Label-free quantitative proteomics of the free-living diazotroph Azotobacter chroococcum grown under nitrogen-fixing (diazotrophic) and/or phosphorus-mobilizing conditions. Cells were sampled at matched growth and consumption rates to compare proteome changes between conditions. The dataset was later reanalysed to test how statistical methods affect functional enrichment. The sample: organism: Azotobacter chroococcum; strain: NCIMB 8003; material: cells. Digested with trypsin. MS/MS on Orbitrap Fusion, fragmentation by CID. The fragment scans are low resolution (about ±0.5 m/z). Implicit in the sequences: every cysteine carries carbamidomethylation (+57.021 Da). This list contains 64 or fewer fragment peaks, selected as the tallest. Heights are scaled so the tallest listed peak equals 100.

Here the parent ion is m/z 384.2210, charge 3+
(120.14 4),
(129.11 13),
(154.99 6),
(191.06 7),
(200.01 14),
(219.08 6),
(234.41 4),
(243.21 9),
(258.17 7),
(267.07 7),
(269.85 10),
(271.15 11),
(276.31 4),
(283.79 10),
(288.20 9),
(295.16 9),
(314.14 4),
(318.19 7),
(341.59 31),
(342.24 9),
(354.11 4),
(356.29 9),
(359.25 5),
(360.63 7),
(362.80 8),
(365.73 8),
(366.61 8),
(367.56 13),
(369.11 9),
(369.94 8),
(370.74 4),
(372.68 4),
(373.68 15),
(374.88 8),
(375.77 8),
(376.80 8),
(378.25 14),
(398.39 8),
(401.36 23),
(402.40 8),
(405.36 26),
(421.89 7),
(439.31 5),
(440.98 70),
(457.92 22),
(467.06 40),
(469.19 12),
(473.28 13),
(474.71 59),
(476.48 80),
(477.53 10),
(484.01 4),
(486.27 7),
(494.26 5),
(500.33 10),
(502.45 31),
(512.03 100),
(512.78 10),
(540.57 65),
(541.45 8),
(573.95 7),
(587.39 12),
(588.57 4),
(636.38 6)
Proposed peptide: AGAAAAEHLIAR, secure, 99%
PTMs: none
Calculated mass: 1149.6255 Da
Intensity explained: 45%
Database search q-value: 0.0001
Measured neutral mass: 1149.641 Da
Ion assignments:
129.11 → b2
200.01 → b3
271.15 → b4
341.59 → y10³⁺
342.24 → b5 or y3-NH3
359.25 → y3
378.25 → precursor-H2O³⁺
405.36 → y7²⁺
440.98 → y8²⁺
476.48 → y9²⁺
512.03 → y10²⁺
540.57 → y11²⁺